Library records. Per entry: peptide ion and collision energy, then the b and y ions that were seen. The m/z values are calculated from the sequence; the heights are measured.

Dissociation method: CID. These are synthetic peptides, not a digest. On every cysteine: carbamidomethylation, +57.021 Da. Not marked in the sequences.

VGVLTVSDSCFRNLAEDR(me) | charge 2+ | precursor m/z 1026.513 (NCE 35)
304.162 Th / 6 "y2"
433.204 Th / 1 "y3"
504.241 Th / 4 "y4"
569.366 Th / 2 "b6"
597.788 Th / 1 "y9^2+"
617.325 Th / 4 "y5"
641.304 Th / 100 "y10^2+"
698.817 Th / 3 "y11^2+"
718.354 Th / 1 "b13^2+"
731.368 Th / 7 "y6"
742.333 Th / 2 "y12^2+"
771.425 Th / 6 "b8"
774.896 Th / 2 "b14^2+"
791.868 Th / 2 "y13^2+"
842.391 Th / 2 "y14^2+"
874.935 Th / 1 "b16^2+"
887.469 Th / 1 "y7"
898.933 Th / 2 "y15^2+"
948.468 Th / 4 "y16^2+"
976.978 Th / 4 "y17^2+"
1018.487 Th / 7 "b10"
1281.600 Th / 12 "y10"
1321.657 Th / 5 "b12"
1435.700 Th / 4 "b13"
1548.784 Th / 4 "b14"
1619.821 Th / 4 "b15"
1748.864 Th / 26 "b16"
1863.891 Th / 44 "b17"

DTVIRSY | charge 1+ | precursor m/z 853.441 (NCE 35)
316.150 Th / 2 "b3"
425.214 Th / 2 "y3"
429.234 Th / 2 "b4"
538.298 Th / 2 "y4"
585.336 Th / 20 "b5"
637.367 Th / 3 "y5"
672.367 Th / 16 "b6"
738.414 Th / 100 "y6"

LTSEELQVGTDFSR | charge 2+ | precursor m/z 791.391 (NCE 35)
262.151 Th / 2 "y2"
409.219 Th / 7 "y3"
431.214 Th / 2 "b4"
524.246 Th / 14 "y4"
560.256 Th / 6 "b5"
625.294 Th / 16 "y5"
673.340 Th / 11 "b6"
682.315 Th / 100 "y6"
684.326 Th / 12 "y12^2+"
734.849 Th / 2 "y13^2+"
781.384 Th / 38 "y7"
801.399 Th / 4 "b7"
900.467 Th / 36 "b8"
909.442 Th / 30 "y8"
957.489 Th / 7 "b9"
1022.527 Th / 16 "y9"
1058.536 Th / 5 "b10"
1151.569 Th / 8 "y10"
1173.563 Th / 4 "b11"
1280.612 Th / 2 "y11"
1320.632 Th / 4 "b12"
1367.644 Th / 4 "y12"
1407.664 Th / 2 "b13"

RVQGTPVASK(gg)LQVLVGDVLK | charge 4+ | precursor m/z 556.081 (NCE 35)
256.177 Th / 1 "b2"
271.656 Th / 10 "b5^2+"
315.695 Th / 4 "y6^2+"
320.182 Th / 6 "b6^2+"
359.265 Th / 1 "y3"
369.716 Th / 9 "b7^2+"
372.237 Th / 10 "y7^2+"
384.235 Th / 4 "b3"
405.235 Th / 12 "b8^2+"
417.910 Th / 1 "b11^3+"
421.771 Th / 5 "y8^2+"
441.257 Th / 4 "b4"
442.610 Th / 1 "y11^3+"
448.751 Th / 4 "b9^2+"
460.597 Th / 11 "b12^3+"
474.292 Th / 3 "y4"
485.800 Th / 4 "y9^2+"
493.619 Th / 16 "b13^3+"
495.300 Th / 4 "y13^3+"
528.322 Th / 3 "y14^3+"
531.314 Th / 100 "y5"
542.305 Th / 45 "b5"
560.673 Th / 1 "y15^3+"
564.337 Th / 6 "b15^3+"
569.820 Th / 2 "b10^2+"
583.344 Th / 3 "b16^3+"
594.356 Th / 1 "y16^3+"
621.686 Th / 1 "b17^3+"
626.362 Th / 7 "b11^2+"
630.382 Th / 58 "y6"
654.709 Th / 3 "b18^3+"
656.049 Th / 2 "y18^3+"
663.411 Th / 5 "y11^2+"
689.072 Th / 4 "y19^3+"
690.391 Th / 34 "b12^2+"
692.404 Th / 4 "b19^3+"
706.927 Th / 13 "y12^2+"
738.426 Th / 7 "b7"
739.926 Th / 39 "b13^2+"
742.446 Th / 44 "y13^2+"
743.466 Th / 31 "y7"
791.980 Th / 5 "y14^2+"
796.468 Th / 18 "b14^2+"
809.463 Th / 3 "b8"
840.506 Th / 14 "y15^2+"
842.535 Th / 9 "y8"
896.495 Th / 1 "b9"
981.560 Th / 1 "b18^2+"